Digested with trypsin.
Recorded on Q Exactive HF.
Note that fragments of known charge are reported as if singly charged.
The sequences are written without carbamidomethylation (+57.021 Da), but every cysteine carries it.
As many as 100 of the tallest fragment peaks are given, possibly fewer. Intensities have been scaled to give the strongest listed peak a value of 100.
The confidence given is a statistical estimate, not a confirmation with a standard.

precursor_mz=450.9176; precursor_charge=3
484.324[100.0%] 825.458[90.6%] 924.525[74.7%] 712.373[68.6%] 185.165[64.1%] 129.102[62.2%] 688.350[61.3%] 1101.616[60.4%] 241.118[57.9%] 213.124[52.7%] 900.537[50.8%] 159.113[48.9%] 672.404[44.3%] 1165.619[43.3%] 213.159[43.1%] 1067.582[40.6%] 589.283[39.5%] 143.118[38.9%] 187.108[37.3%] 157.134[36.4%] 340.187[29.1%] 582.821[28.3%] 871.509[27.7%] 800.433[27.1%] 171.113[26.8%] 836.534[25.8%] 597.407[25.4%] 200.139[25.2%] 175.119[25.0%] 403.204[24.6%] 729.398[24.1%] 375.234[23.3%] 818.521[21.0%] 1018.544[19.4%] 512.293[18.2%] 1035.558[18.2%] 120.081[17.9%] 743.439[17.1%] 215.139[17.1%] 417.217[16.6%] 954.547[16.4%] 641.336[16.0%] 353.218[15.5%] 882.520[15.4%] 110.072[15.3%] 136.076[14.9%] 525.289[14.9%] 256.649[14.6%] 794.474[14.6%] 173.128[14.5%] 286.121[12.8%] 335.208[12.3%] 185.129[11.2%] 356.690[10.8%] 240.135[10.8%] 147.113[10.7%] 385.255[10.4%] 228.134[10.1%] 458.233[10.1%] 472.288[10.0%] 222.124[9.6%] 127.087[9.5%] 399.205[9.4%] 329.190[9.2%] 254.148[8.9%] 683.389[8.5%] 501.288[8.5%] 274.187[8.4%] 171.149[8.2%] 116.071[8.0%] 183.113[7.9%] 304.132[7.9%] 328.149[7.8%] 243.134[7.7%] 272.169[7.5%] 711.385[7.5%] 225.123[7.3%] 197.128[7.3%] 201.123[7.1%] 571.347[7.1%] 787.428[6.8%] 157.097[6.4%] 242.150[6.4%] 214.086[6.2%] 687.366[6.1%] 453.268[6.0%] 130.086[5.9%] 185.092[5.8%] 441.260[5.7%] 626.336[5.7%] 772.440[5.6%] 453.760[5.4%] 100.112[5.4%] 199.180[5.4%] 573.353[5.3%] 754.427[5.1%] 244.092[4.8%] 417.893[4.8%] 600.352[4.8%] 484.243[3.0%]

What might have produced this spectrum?
  VSPE[Methyl]VIAEHTVR (0.85)
  anything else (0.15)

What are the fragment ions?
y7 825.458
y8 924.525
y6 712.373
a2 159.113
y9 1067.582
b2 187.108
int. PE[Methyl]V 340.187
y10(2+) 582.821
y1 175.119
y3 375.234
y4 512.293
y5 641.336
imm. H 110.072
y9-H2O(2+) 525.289
y4(2+) 256.649
y6(2+) 356.690
y2 274.187
int. SPE[Methyl] 328.149
int. PE[Methyl]VI 453.268
y11(2+) 626.336
y8-H2O(2+) 453.760
y11(3+) 417.893